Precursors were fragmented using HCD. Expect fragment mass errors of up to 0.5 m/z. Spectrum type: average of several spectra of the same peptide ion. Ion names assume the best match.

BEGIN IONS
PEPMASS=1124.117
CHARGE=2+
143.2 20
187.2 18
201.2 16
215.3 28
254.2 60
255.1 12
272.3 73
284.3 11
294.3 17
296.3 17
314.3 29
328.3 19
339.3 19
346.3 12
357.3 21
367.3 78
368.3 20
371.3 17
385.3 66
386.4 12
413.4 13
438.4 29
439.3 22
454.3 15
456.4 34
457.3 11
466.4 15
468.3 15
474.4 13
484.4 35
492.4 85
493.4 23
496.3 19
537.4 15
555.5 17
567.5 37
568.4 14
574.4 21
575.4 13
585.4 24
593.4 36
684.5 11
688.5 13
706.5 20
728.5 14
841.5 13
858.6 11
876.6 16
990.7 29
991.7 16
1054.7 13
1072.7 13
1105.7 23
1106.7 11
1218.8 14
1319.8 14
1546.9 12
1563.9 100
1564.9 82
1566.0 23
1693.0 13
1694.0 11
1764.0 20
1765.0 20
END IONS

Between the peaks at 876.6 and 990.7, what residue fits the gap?
The two peaks differ by 114.1; this matches asparagine (N), residue mass 114.0.

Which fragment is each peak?
y2 294.3
y4 492.4
y5 593.4
y6 706.5
y8 876.6
y9 990.7
y10 1105.7
y11 1218.8
y12 1319.8
y14 1563.9
y15 1693.0
y16 1764.0
b3 272.3
b4 385.3
b5 484.4
b6 555.5
b7 684.5
y4-H2O 474.4
y6-H2O 688.5
y8-H2O 858.6
y14-NH3 1546.9
b3-H2O 254.2
b4-H2O 367.3
b5-H2O 466.4
b6-H2O 537.4
a2 143.2
a4 357.3
a5 456.4
b4-H2O M+1 368.3
b4 M+1 386.4
y4 M+1 493.4
y9 M+1 991.7
y10 M+1 1106.7
y14 M+1 1564.9
y15 M+1 1694.0
y16 M+1 1765.0

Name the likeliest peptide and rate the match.
1) AVTLVAEPFTLDNGLLTPTFK	0.99

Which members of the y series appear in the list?
y2, y4, y5, y6, y8, y9, y10, y11, y12, y14, y15 and y16.

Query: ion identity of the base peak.
The peak at m/z 1563.9 is assigned to y14, which represents the last 14 residues (PFTLDNGLLTPTFK), charge 1+.